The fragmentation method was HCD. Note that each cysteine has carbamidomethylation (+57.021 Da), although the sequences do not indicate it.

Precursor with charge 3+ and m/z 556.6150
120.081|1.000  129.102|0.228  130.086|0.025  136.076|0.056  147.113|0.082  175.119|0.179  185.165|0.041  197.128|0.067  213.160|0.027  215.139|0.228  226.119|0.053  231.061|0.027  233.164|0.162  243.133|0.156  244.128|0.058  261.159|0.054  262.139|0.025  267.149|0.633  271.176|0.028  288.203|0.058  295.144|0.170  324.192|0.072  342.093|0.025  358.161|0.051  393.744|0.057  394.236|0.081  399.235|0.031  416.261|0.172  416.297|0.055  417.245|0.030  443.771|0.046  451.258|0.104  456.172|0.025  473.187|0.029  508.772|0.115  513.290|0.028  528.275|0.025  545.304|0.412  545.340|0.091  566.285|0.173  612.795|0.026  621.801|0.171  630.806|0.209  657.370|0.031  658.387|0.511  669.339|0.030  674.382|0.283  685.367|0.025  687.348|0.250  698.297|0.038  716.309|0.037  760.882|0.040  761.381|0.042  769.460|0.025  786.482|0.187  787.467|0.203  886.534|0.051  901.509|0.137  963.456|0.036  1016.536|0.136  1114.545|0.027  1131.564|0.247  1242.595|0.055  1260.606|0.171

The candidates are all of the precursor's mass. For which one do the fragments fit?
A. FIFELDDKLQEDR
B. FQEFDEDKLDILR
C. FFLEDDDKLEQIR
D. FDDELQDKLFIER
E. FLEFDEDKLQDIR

Best fit: C

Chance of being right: 0.99
Peak annotations: 120.08 Imm-F, 175.12 y1, 215.14 internal LE-CO, 231.06 internal DD, 233.16 internal FL-CO, 243.13 internal LE, 244.13 internal DK, 261.16 internal FL, 267.15 a2, 271.18 y2-NH3, 288.20 y2, 295.14 b2, 358.16 internal LED, 393.74 y6²⁺, 399.24 y3-NH3, 416.26 y3, 451.26 y7²⁺, 473.19 internal LEDD, 508.77 y8²⁺, 528.28 y4-NH3, 545.30 y4, 566.29 y9²⁺, 621.80 y10-H2O²⁺, 630.81 y10²⁺, 658.39 y5, 687.35 y11²⁺, 760.88 y12²⁺, 761.38 y12²⁺+i, 769.46 y6-NH3, 786.48 y6, 901.51 y7, 1016.54 y8, 1114.55 y9-NH3, 1131.56 y9, 1242.60 y10-H2O, 1260.61 y10